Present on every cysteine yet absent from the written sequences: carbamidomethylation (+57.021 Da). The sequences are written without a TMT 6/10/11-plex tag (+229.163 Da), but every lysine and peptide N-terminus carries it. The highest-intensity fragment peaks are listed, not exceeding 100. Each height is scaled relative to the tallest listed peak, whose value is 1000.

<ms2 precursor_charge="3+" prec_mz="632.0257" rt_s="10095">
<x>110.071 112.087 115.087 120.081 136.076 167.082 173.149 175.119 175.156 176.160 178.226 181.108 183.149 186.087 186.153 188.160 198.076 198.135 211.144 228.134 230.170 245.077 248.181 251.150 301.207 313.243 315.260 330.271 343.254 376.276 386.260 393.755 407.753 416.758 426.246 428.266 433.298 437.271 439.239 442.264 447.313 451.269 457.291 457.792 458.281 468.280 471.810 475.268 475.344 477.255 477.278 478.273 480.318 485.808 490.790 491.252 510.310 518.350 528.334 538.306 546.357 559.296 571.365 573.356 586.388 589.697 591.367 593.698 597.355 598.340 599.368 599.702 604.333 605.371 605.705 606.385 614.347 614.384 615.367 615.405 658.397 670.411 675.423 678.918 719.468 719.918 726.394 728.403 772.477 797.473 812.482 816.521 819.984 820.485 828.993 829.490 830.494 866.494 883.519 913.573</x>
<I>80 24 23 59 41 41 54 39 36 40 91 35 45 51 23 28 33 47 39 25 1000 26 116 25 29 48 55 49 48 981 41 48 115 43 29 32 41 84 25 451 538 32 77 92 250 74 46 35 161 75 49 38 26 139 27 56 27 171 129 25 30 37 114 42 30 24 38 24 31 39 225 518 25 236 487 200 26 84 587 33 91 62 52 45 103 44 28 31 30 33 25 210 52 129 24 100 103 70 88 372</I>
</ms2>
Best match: LDISRS(+79.97)PPLMVK
Match confidence: 0.99
Modified residues: phosphorylation on S6; Formula: C76[13C]8H147N18[15N]2O24PS; Calculated mass: 1893.0565 Da; Mass error: -0.6 ppm; Share of listed intensity explained: 44%; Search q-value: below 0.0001; From protein: Rho GTPase-activating protein 24 (Arhgap24, Q8C4V1); Position in protein: 409-420; Organism: Mus musculus
Assigned peaks:
mz,ion
230.170,tag ion
376.276,y1
442.264,b6-H3PO4++
913.573,y6
458.281,b2
599.368,p-H3PO4+++
816.521,y5
606.385,y3
475.344,y2
407.753,b5++
571.365,b3
719.468,y4
658.397,b4
883.519,b6-H3PO4
457.291,y6++
491.252,b6++
315.260,a1
343.254,b1
797.473,b5-NH3
490.790,b7-H3PO4++
439.239,internal PPLM
538.306,internal PPLMV
112.087,imm. R-NH3

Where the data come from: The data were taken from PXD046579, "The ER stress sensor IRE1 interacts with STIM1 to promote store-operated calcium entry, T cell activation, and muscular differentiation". Sampled organism(s): Mus musculus. Sample conditions: strain: mouse embryonic fibroblasts; material: cells; medium: 25 mM glucose medium; extract: Fe-NTA phosphopeptide enrichment; mixed genotypes: IRE1 knockout and IRE1 knockout with IRE1-HA re-expression. The proteins had been digested by trypsin. Recorded with HCD fragmentation (instrument: Orbitrap Fusion Lumos).